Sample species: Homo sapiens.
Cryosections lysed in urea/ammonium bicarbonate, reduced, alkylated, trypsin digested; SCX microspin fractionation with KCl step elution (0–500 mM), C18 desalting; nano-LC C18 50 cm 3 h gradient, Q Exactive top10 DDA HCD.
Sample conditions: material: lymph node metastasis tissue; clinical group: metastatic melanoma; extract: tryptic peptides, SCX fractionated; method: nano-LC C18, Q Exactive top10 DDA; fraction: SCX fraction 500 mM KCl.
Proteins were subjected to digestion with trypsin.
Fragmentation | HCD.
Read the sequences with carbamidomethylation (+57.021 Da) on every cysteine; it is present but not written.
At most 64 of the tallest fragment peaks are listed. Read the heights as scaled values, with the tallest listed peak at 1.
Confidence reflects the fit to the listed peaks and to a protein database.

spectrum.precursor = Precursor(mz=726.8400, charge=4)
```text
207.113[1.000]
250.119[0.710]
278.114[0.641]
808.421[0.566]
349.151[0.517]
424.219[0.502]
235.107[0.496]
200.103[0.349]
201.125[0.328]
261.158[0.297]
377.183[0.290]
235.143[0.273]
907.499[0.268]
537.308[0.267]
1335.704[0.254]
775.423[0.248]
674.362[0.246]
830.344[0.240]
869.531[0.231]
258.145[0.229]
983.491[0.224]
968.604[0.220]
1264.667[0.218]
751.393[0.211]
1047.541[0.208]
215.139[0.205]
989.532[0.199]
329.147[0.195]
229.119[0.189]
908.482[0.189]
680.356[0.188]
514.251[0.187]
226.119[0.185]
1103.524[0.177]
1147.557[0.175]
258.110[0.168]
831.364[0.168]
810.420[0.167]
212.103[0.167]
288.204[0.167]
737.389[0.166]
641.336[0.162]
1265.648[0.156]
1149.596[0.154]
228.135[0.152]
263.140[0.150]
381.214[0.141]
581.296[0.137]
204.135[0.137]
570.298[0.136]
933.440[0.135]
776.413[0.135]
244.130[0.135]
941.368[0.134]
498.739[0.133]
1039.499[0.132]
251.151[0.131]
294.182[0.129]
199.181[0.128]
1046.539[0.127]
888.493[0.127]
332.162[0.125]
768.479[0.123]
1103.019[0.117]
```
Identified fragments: y2 +NK (261.158), y3 +Y (424.219), y4 +I (537.308), y5 +H (674.362), y6 +T (775.423), y7 +L (888.493), y8 +T (989.532), y10 +FQ (1264.667), y11 +A (1335.704), y15++ (933.440), y19++ (1147.557), b2 +AY (235.107), b3 +N (349.151), y2-NH3 (244.130), y18-H2O++ (1103.019), y18-NH3++ (1103.524), a2 (207.113), int NYV (377.183)
Proposed peptide: AYNYVAQ(deam)EVDDYHAFQTLTHIYNK
Probability correct: 55%
Close rivals: AYNYVAQEVDDYHAFQTLTHIYNK isolated at M+1 - 40%
Either deamidation, or the instrument picked a heavier isotope.
From protein: UDP-glucose:glycoprotein glucosyltransferase 1 (UGGT1, Q9NYU2); Species: Homo sapiens